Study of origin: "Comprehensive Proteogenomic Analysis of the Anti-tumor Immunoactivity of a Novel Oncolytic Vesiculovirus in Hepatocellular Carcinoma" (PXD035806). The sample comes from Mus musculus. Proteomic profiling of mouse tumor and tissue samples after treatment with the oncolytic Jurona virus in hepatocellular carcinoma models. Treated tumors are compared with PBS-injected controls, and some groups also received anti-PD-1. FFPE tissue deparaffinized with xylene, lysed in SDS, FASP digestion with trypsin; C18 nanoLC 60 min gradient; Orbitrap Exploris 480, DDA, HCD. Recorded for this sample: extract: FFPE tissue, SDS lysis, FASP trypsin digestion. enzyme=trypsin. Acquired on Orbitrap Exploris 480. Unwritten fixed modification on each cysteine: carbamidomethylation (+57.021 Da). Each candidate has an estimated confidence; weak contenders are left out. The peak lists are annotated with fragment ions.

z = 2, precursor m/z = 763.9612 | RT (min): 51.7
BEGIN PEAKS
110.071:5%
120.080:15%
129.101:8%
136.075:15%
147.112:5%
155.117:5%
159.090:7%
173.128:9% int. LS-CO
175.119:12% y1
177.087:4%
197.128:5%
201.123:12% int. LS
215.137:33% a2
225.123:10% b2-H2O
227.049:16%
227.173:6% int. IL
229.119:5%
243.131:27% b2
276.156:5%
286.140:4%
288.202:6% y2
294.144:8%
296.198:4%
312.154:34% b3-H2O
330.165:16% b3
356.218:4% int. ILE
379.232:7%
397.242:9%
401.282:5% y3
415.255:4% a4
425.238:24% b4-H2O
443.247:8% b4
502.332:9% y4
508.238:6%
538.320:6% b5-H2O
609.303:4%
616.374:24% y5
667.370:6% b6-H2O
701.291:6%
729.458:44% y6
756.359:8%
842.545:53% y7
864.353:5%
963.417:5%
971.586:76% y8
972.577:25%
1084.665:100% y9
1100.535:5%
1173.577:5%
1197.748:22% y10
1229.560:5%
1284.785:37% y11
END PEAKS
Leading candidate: ELSILELLNTLLR (high, 99%)
Mods: none
Error: -0.1 ppm
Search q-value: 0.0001
Source protein: Myb-binding protein 1A (Mybbp1a, Q7TPV4)
Observed mass: 1525.908 Da
Order taken from the database: E1-L2
Probably co-isolated: WGEAGAEYVVESTGVFTTMEK/3 at m/z 764.36, with y1 147.112, y2 276.156, y4 508.238, y6 756.359, b8 864.353, b9 963.417, y11 1229.560